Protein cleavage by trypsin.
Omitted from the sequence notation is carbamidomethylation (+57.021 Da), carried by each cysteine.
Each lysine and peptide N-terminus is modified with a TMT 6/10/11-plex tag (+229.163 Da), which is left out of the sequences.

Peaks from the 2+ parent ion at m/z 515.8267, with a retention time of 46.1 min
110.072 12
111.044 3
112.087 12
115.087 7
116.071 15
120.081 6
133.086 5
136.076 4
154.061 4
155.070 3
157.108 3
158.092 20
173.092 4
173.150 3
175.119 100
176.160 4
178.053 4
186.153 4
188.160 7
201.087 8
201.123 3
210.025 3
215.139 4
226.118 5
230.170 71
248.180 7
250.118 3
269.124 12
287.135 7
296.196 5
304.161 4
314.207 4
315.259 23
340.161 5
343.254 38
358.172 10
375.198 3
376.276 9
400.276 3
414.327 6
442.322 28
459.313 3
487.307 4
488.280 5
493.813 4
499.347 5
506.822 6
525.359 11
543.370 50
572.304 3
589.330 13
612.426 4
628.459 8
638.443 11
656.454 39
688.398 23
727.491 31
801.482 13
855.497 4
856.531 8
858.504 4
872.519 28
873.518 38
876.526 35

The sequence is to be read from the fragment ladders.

Precursor (2+) at m/z 515.8267: neutral mass 1029.639 Da.

y ions: C-terminus first, starting mass water plus a proton (19.018):
y1 175.119: +156.101 = R
y2 304.161: +129.042 = E
y3 375.198: +71.037 = A
y4 488.280: +113.082 = L/I
y5 589.330: +101.050 = T
y6 688.398: +99.068 = V
Intact peptide (MH+) less the final y ion: 342.25 = L/I with the terminal +229.16

b series (read from the N-terminus; start 1.007, a proton):
b1 343.254: +342.247 = L/I with the terminal +229.16
b2 442.322: +99.068 = V
b3 543.370: +101.048 = T
b4 656.454: +113.084 = L/I
b5 727.491: +71.037 = A
b6 856.531: +129.040 = E
From the last b ion up to MH+ less water: 156.10 = R

Peptide match LVTLAER; calc. mass 1029.639 Da. The ladders do not distinguish L from I.

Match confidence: confident, 99%
Ions assigned:
175.119: y1
230.170: whole tag
543.370: b3
656.454: b4
343.254: b1
727.491: b5
442.322: b2
315.259: a1
688.398: y6
158.092: y1-NH3
589.330: y5
112.087: imm R-NH3
638.443: b4-H2O
525.359: b3-H2O
358.172: y3-NH3
201.087: internal AE
628.459: a4
856.531: b6
287.135: y2-NH3
506.822: p-H2O 2+
414.327: a2
488.280: y4
296.196: internal VTL-H2O
173.092: internal AE-CO
314.207: internal VTL
215.139: internal TL
304.161: y2
375.198: y3
572.304: y5-NH3
157.108: y1-H2O
201.123: internal VT